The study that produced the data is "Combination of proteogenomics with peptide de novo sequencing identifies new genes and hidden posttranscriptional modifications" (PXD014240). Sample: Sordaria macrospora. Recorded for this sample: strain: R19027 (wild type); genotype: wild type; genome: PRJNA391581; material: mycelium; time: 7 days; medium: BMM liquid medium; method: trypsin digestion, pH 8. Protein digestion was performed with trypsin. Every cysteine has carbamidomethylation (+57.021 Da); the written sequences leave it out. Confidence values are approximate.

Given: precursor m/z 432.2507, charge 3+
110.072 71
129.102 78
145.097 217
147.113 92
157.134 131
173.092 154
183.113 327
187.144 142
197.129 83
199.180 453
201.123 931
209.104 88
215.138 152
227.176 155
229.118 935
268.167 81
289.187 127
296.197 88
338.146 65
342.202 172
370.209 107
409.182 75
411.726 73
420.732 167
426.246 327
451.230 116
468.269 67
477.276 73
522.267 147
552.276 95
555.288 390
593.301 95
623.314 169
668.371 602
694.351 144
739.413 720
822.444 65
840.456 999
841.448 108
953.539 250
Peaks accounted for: 147.113 y1 +K, 289.187 y3 +AA, 145.097 y3++, 426.246 y4 +H, 555.288 y5 +E, 668.371 y6 +I, 739.413 y7 +A, 370.209 y7++, 840.456 y8 +T, 420.732 y8++, 953.539 y9 +L, 477.276 y9++, 229.118 b2 +LD, 342.202 b3 +L, 129.102 y1-H2O, 822.444 y8-H2O, 411.726 y8-H2O++, 468.269 y9-H2O++, 201.123 a2, 173.092 int(TA), 187.144 int(LT-CO), 197.129 int(LT-H2O), 199.180 int(LL-CO), 209.104 int(HA), 215.138 int(LT), 227.176 int(LL), 338.146 int(EHA), 409.182 int(EHAA), 451.230 int(AIEH), 110.072 imm. H
Assignment: LDLLTAIEHAAK (0.99)
Theoretical neutral mass: 1293.7293 Da
Explained intensity: 85%
Protein: SYO1-like TPR repeats domain-containing protein (SMACR_04804, A0A8S9A4B4)
Residues: 119-130
Protein's organism: Sordaria macrospora
Precursor neutral mass: 1293.730 Da
Residues the ladder does not order: L1-D2